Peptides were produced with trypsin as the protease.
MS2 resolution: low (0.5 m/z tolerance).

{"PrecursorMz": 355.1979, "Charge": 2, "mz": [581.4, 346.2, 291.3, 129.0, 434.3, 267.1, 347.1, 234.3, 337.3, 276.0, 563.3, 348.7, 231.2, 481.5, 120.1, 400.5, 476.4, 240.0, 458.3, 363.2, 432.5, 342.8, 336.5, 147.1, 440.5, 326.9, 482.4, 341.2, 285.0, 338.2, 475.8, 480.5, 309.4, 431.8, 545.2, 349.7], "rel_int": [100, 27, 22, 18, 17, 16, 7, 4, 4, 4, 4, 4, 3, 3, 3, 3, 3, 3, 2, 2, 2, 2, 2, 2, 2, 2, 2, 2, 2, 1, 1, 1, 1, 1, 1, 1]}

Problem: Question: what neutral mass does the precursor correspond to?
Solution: 708.381 Da, calculated as (m/z − 1.00728) × 2.

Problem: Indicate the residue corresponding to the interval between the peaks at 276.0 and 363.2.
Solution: Observed 87.2, residue mass 87.0, matched to serine (S).

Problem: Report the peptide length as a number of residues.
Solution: The peptide is 7 residues long.

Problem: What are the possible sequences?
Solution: GAFSLSK, probability 99%

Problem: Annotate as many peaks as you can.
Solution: y2 at 234.3, y4 at 434.3, y5 at 581.4, y5^2 at 291.3, b2 at 129.0, b3 at 276.0, b4 at 363.2, b5 at 476.4, b5-H2O at 458.3, precursor-H2O^2 at 346.2, immonium F at 120.1

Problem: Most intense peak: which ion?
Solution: The peak at m/z 581.4 belongs to y5, i.e. the last 5 residues (FSLSK), charge 1+.

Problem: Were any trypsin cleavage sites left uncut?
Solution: No site was missed.

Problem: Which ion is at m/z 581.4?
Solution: Assignment for m/z 581.4: y5, i.e. the last 5 residues (FSLSK), charge 1+.

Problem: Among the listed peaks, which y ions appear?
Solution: y2, y4 and y5.